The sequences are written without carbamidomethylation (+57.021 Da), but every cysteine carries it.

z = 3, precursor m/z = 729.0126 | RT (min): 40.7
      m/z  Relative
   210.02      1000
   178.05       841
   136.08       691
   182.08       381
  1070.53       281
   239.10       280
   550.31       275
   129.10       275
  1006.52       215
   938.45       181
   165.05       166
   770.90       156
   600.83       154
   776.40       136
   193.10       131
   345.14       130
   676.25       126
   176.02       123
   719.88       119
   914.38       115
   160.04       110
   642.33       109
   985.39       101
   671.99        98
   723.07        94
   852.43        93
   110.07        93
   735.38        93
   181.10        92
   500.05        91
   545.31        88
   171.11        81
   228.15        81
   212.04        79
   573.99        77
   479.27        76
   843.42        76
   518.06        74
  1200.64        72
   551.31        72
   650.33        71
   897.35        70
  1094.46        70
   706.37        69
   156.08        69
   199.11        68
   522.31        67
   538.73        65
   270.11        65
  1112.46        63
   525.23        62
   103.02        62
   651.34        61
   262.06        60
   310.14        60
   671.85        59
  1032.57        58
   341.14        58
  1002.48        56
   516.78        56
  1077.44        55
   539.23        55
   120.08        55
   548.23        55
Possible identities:
1. RAPPGAPEKQPAPGDAYGDAGY (near certain)
Formula: C96H141N27O32
Error: -3.5 ppm
Matched intensity: 37%
Bonds covered: 12 of 21
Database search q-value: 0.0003
From protein: Synaptophysin (SYP, P08247)
Organism: Homo sapiens
Observed mass: 2184.016 Da
Ion assignments: 182.08 [y1]; 239.10 [y2]; 310.14 [y3]; 985.39 [y10]; 228.15 [b2]; 479.27 [b5]; 550.31 [b6]; 776.40 [b8]; 1032.57 [b10]; 516.78 [b10^2]; 1200.64 [b12]; 600.83 [b12^2]; 735.38 [b15^2]; 770.90 [b16^2]; 852.43 [b17^2]; 938.45 [b19^2]; 1002.48 [b21^2]; 843.42 [b17-H2O^2]; 522.31 [a6]; 270.11 [int. PGD]; 341.14 [int. APGD]; 651.34 [int. PEKQPA]; 136.08 [imm(Y)]

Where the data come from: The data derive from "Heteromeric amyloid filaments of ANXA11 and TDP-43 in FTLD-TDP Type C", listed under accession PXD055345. Sample: Homo sapiens. Sample details: material: prefrontal cortex, sarkosyl-insoluble filament extract; clinical group: FTLD-TDP type C; extract: sarkosyl-insoluble, chymotrypsin digest; fraction: 2. Digestion of the proteins employed chymotrypsin. Instrument: Q Exactive Plus (fragmentation by HCD).